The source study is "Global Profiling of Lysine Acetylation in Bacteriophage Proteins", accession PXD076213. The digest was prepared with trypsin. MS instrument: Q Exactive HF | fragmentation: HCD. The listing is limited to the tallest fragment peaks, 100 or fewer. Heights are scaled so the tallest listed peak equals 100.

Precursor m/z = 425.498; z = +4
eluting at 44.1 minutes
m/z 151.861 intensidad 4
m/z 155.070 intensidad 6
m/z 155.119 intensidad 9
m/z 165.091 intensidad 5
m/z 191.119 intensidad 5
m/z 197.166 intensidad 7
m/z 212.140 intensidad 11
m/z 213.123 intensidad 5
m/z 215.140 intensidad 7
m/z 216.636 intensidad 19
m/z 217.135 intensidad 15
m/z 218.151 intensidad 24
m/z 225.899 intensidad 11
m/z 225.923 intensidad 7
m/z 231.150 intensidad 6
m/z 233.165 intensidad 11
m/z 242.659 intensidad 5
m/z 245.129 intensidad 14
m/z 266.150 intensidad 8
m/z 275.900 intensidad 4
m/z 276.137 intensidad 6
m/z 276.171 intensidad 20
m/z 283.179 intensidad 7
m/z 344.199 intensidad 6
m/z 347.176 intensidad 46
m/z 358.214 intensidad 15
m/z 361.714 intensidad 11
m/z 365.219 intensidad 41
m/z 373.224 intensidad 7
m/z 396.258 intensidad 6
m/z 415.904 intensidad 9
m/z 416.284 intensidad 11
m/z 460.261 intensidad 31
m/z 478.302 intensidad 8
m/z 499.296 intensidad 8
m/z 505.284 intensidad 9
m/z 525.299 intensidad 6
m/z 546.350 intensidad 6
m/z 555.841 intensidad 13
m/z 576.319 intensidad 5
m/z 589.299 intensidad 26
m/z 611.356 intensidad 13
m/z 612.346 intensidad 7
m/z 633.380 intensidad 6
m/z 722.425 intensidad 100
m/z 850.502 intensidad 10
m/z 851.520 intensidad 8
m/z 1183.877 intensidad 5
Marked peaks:
218.151 → y2
365.219 → y3
478.302 → y4
722.425 → y6
361.714 → y6(2+)
499.296 → y8(2+)
555.841 → y9(2+)
276.137 → b2
347.176 → b3
460.261 → b4
589.299 → b5
611.356 → y10-18(2+)
212.140 → b2-64
283.179 → b3-64
396.258 → b4-64
525.299 → b5-64
217.135 → internal PF-28
245.129 → internal PF
276.171 → internal FK
358.214 → internal PFI
373.224 → internal FKP
505.284 → internal PFIF
576.319 → internal PFIFA
Shortlist:
* KM(+15.99)ALELFKPFIFAK (99%)
PTMs: oxidation on M2
Elemental formula: C84H131N17O18S
Calculated mass: 1697.9579 Da
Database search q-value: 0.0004